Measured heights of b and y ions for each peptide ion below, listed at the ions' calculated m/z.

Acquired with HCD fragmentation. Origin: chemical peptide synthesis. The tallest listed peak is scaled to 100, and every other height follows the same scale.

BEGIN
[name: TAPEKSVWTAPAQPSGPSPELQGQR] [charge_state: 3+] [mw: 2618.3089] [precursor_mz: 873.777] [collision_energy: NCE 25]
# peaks
• 173.092   7 "b2"
• 175.119   2 "y1"
• 303.178   1 "y2"
• 360.199   6 "y3"
• 399.187   1 "b4"
• 414.222   6 "y7^2"
• 450.235   2 "b8^2"
• 457.738   1 "y8^2"
• 488.258   5 "y4"
• 500.759   1 "b9^2"
• 506.265   9 "y9^2"
• 534.775   11 "y10^2"
• 536.277   2 "b10^2"
• 578.291   2 "y11^2"
• 584.803   3 "b11^2"
• 601.342   3 "y5"
• 614.314   2 "b6"
• 620.322   2 "b12^2"
• 626.818   100 "y12^2"
• 684.351   5 "b13^2"
• 690.847   8 "y13^2"
• 713.383   5 "b7"
• 726.365   1 "y14^2"
• 730.384   1 "y6"
• 732.878   1 "b14^2"
• 774.892   45 "y15^2"
• 776.394   2 "b15^2"
• 804.904   1 "b16^2"
• 810.410   10 "y16^2"
• 827.437   16 "y7"
• 853.431   1 "b17^2"
• 860.934   2 "y17^2"
• 896.947   1 "b18^2"
• 899.462   23 "b8"
• 914.469   2 "y8"
• 945.473   1 "b19^2"
• 953.974   2 "y18^2"
• 1000.510   5 "b9"
• 1011.522   16 "y9"
• 1068.543   12 "y10"
• 1071.547   31 "b10"
• 1130.566   1 "b22^2"
• 1155.575   8 "y11"
• 1168.600   1 "b11"
• 1224.119   3 "y23^2"
• 1239.637   5 "b12"
• 1252.628   65 "y12"
• 1367.695   16 "b13"
• 1380.687   2 "y13"
• 1451.724   2 "y14"
• 1548.776   3 "y15"
• 1551.780   1 "b15"
• 1608.802   1 "b16"
END

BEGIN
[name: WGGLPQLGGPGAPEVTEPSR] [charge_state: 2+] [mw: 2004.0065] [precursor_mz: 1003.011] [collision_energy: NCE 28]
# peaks
• 175.119   1 "y1"
• 244.108   1 "b2"
• 262.151   1 "y2"
• 301.130   16 "b3"
• 359.204   15 "y3"
• 414.214   8 "b4"
• 488.246   4 "y4"
• 511.266   1 "b5"
• 589.294   7 "y5"
• 639.325   7 "b6"
• 688.362   4 "y6"
• 747.881   1 "y15^2"
• 752.409   13 "b7"
• 796.407   100 "y16^2"
• 809.430   5 "b8"
• 852.949   3 "y17^2"
• 866.452   6 "b9"
• 881.460   2 "y18^2"
• 909.971   1 "y19^2"
• 914.458   33 "y8"
• 985.495   4 "y9"
• 1042.516   2 "y10"
• 1091.563   8 "b12"
• 1139.569   20 "y11"
• 1196.591   15 "y12"
• 1253.612   33 "y13"
• 1366.696   11 "y14"
• 1591.807   8 "y16"
• 1646.817   1 "b17"
END

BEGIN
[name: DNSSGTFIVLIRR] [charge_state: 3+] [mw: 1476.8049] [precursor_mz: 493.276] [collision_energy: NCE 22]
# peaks
• 175.119   1 "y1"
• 230.077   22 "b2"
• 317.109   4 "b3"
• 385.274   1 "y6^2"
• 458.808   5 "y7^2"
• 509.332   6 "y8^2"
• 537.843   65 "y9^2"
• 581.359   42 "y10^2"
• 624.875   100 "y11^2"
• 681.896   1 "y12^2"
END

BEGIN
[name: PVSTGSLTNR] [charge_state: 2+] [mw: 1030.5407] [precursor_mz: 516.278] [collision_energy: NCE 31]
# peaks
• 175.119   12 "y1"
• 197.128   36 "b2"
• 284.160   11 "b3"
• 390.210   2 "y3"
• 503.294   2 "y4"
• 590.326   4 "y5"
• 647.347   18 "y6"
• 748.395   16 "y7"
• 835.427   100 "y8"
• 934.495   17 "y9"
END

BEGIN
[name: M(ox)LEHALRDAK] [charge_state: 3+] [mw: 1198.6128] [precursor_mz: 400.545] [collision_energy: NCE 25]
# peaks
• 147.113   57 "y1"
• 218.150   100 "y2"
• 261.127   24 "b2"
• 337.203   11 "y6^2"
• 405.733   33 "y7^2"
• 470.254   53 "y8^2"
• 491.742   68 "b8^2"
• 526.796   37 "y9^2"
• 602.362   12 "y5"
• 673.399   7 "y6"
END

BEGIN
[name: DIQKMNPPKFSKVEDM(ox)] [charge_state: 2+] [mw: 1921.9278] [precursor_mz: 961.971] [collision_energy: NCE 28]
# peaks
• 229.118   18 "b2"
• 357.177   19 "b3"
• 616.312   29 "b5"
• 707.879   20 "b12^2"
• 730.355   62 "b6"
• 757.413   23 "b13^2"
• 821.935   25 "b14^2"
• 879.448   100 "b15^2"
• 1193.587   100 "y10"
• 1307.630   26 "y11"
END

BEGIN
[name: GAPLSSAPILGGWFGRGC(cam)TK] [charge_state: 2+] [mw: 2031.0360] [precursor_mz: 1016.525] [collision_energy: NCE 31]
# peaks
• 147.113   13 "y1"
• 226.119   68 "b3"
• 248.160   8 "y2"
• 339.203   25 "b4"
• 426.235   35 "b5"
• 513.267   17 "b6"
• 584.304   41 "b7"
• 676.351   57 "y12^2"
• 678.335   28 "y6"
• 724.877   34 "y13^2"
• 760.396   6 "y14^2"
• 794.441   6 "b9"
• 825.404   21 "y7"
• 847.428   6 "y16^2"
• 907.525   5 "b10"
• 952.496   18 "y18^2"
• 1011.483   7 "y8"
• 1068.504   16 "y9"
• 1125.526   69 "y10"
• 1238.610   40 "y11"
• 1351.694   8 "y12"
• 1448.747   100 "y13"
END

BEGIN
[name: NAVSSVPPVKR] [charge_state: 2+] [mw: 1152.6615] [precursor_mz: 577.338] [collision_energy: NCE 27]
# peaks
• 175.119   4 "y1"
• 186.087   32 "b2"
• 285.156   46 "b3"
• 298.698   2 "y5^2"
• 303.214   1 "y2"
• 372.188   9 "b4"
• 391.748   1 "y7^2"
• 435.264   6 "y8^2"
• 459.220   3 "b5"
• 484.798   25 "y9^2"
• 499.335   2 "y4"
• 520.317   6 "y10^2"
• 558.288   4 "b6"
• 596.388   100 "y5"
• 695.456   12 "y6"
• 782.488   21 "y7"
• 869.520   82 "y8"
• 968.589   17 "y9"
• 979.557   1 "b10"
END

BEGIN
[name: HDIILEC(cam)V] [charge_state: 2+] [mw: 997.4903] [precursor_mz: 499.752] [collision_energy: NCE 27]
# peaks
• 118.086   26 "y1"
• 253.093   20 "b2"
• 278.117   82 "y2"
• 296.676   7 "b5^2"
• 361.198   10 "b6^2"
• 366.177   37 "b3"
• 407.159   4 "y3"
• 479.261   85 "b4"
• 520.244   2 "y4"
• 592.345   76 "b5"
• 721.388   100 "b6"
• 881.419   26 "b7"
END

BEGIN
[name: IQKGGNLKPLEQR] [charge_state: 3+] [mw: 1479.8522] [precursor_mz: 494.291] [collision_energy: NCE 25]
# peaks
• 175.119   2 "y1"
• 242.150   21 "b2"
• 303.178   9 "y2"
• 321.682   18 "y5^2"
• 356.211   1 "b7^2"
• 370.245   1 "b3"
• 385.730   2 "y6^2"
• 420.259   15 "b8^2"
• 427.266   1 "b4"
• 432.220   1 "y3"
• 442.272   1 "y7^2"
• 468.785   1 "b9^2"
• 527.804   2 "y9^2"
• 545.304   3 "y4"
• 556.315   26 "y10^2"
• 589.848   4 "b11^2"
• 598.331   2 "b6"
• 620.362   100 "y11^2"
• 642.357   57 "y5"
• 684.391   14 "y12^2"
• 711.415   9 "b7"
• 770.452   1 "y6"
• 839.510   5 "b8"
END